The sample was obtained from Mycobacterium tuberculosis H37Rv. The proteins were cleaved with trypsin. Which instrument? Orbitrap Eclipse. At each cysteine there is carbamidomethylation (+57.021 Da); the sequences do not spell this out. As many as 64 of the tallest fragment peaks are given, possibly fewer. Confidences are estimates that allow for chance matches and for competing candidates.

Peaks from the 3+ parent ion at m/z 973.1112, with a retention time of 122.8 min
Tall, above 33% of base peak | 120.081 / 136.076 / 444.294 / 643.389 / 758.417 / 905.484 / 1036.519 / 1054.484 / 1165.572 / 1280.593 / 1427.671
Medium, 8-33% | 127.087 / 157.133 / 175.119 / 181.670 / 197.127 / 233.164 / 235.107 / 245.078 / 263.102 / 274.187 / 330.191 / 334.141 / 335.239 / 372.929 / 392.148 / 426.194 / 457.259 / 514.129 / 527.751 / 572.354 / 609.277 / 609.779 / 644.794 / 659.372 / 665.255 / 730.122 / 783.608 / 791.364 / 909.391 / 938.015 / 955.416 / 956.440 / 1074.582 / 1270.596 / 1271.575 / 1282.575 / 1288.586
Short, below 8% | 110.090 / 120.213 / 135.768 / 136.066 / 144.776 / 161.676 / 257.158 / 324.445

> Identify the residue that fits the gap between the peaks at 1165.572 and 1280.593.
The difference is 115.021, which corresponds to aspartate (D), residue mass 115.027.

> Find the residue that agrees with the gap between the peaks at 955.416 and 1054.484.
The interval measures 99.068 and matches valine (V), residue mass 99.068.

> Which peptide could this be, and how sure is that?
IFGGYNTSDVYAMAFDEMFDAQGIVR
Confidence: high
Alternative assignments: none found

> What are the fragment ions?
y8: 905.484
y7: 758.417
y11: 1280.593
y6: 643.389
F immonium: 120.081
y4: 444.294
b10: 1054.484
y9: 1036.519
Y immonium: 136.076
y10: 1165.572
y12: 1427.671
b12: 1288.586
y1: 175.119
y2: 274.187
b9: 955.416
y5: 572.354
int(FD): 263.102
int(AFD): 334.141
int(FDE): 392.148
int(DE): 245.078
a2: 233.164
int(YA): 235.107
y2-NH3: 257.158

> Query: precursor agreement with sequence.
We calculate m/z 973.1106, so the error is +0.7 ppm.

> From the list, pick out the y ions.
y1, y2, y4, y5, y6, y7, y8, y9, y10, y11 and y12.